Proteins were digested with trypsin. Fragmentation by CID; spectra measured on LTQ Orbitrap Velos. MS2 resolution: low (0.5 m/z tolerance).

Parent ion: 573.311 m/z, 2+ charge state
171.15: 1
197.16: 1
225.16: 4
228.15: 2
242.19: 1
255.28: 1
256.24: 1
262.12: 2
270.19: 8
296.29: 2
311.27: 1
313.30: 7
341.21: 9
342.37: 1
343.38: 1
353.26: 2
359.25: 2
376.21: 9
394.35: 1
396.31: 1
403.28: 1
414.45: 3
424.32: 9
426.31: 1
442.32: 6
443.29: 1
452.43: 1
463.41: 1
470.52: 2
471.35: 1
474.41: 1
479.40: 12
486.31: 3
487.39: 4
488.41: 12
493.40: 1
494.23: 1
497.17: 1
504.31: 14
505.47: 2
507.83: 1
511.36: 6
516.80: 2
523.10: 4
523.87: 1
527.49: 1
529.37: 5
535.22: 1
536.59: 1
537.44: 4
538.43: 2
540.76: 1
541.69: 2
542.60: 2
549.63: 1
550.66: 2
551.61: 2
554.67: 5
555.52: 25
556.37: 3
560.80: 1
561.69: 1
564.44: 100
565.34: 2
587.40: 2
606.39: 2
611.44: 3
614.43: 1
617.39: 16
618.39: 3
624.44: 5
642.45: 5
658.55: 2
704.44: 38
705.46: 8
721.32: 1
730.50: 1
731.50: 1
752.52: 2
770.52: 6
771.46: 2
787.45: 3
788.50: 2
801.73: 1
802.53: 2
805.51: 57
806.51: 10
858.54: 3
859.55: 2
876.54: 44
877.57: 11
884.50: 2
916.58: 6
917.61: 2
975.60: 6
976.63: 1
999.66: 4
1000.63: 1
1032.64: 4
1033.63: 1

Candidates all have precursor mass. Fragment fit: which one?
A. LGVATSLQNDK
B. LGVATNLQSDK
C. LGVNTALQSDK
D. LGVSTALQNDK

Chosen: A (LGVATSLQNDK).

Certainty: high
Peak labels: y3 (376.21), y4 (504.31), y5 (617.39), y6 (704.44), y7 (805.51), y8 (876.54), y9 (975.60), y9^2 (488.41), y10 (1032.64), b3 (270.19), b4 (341.21), b5 (442.32), b6 (529.37), b7 (642.45), b8 (770.52), b9 (884.50), b10 (999.66), y4-18 (486.31), y7-18 (787.45), y8-18 (858.54), y9-18^2 (479.40), b5-18 (424.32), b6-18 (511.36), b7-18 (624.44), b8-18 (752.52), a4 (313.30), precursor-18^2 (564.44), b5 13C (443.29), y4 13C (505.47), y5 13C (618.39), y6 13C (705.46), b8 13C (771.46), y7-18 13C (788.50), y7 13C (806.51), y8-18 13C (859.55), y8 13C (877.57), y9 13C (976.63), b10 13C (1000.63), y10 13C (1033.63)